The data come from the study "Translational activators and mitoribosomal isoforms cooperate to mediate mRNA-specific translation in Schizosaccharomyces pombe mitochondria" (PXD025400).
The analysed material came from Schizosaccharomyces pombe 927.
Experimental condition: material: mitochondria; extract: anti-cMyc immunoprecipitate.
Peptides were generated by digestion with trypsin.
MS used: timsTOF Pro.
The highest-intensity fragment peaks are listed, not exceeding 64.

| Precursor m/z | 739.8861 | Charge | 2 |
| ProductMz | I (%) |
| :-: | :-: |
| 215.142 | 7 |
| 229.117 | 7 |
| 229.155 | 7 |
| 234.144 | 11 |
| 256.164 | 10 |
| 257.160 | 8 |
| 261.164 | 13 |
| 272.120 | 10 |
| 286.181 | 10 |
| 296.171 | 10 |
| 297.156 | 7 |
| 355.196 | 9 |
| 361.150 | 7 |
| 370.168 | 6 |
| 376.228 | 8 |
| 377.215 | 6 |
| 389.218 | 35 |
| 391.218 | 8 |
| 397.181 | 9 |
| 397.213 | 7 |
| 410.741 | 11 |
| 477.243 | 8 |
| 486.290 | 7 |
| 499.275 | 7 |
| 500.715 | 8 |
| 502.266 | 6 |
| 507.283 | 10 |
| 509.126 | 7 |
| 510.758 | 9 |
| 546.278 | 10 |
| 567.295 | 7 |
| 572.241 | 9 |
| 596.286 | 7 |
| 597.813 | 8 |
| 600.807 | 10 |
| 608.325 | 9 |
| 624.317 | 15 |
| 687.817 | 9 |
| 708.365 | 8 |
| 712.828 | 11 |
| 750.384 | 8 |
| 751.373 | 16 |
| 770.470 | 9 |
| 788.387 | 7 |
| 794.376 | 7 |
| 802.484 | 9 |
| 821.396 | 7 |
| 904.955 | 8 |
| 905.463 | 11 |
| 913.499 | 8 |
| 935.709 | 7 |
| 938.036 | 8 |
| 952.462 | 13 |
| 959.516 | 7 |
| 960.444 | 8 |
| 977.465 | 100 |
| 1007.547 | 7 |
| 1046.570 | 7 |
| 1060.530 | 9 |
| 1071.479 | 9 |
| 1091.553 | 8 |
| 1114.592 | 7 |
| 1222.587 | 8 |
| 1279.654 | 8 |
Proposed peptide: LFQIPEFQDSVR (confidence 0.90)
Molecular formula: C68H103N17O20
Monoisotopic mass: 1477.7565 Da
Observed mass: 1477.758 Da
Order not fixed by the main ion series: L1-F2, P5-E6, F7-R12
Fragment matches:
257.160 y2-NH3
261.164 b2
389.218 b3
600.807 y10-H2O^2+
751.373 y6
960.444 y8-NH3
977.465 y8